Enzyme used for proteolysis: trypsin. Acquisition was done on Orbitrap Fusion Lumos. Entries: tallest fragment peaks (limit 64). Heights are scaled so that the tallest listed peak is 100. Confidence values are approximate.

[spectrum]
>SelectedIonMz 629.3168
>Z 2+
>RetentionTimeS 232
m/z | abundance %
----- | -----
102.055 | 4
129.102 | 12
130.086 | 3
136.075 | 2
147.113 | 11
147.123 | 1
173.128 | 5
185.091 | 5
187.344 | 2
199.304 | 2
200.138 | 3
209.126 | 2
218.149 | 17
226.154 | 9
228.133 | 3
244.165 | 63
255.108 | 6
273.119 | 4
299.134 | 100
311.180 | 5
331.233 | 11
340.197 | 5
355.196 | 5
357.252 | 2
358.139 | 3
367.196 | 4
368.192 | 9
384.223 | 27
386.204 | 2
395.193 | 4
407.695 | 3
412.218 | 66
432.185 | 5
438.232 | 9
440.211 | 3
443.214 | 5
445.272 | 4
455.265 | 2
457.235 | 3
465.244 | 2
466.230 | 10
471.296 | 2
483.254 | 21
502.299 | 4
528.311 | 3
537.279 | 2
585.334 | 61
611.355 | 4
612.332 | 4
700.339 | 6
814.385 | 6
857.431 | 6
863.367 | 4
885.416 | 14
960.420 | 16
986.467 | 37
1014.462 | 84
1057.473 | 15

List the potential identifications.
GPRPEYNAEPK [very strong, 99%]

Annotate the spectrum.
y1+ (147.113), y2+ (244.165), b3+ (311.180), b5+ (537.279), b6+ (700.339), b7+ (814.385), b7++ (407.695), b8+ (885.416), b8++ (443.214), b9+ (1014.462), y1-H2O+ (129.102), y1-NH3+ (130.086), y2-H2O+ (226.154), y3-H2O+ (355.196), a8+ (857.431), a9+ (986.467), E immonium (102.055), Y immonium (136.075)

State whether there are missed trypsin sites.
No.

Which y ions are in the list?
y1 and y2.

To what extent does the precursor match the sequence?
Theory gives m/z 629.3148; the error is then +3.3 ppm.

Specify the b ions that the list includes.
b3, b5, b6, b7, b8 and b9.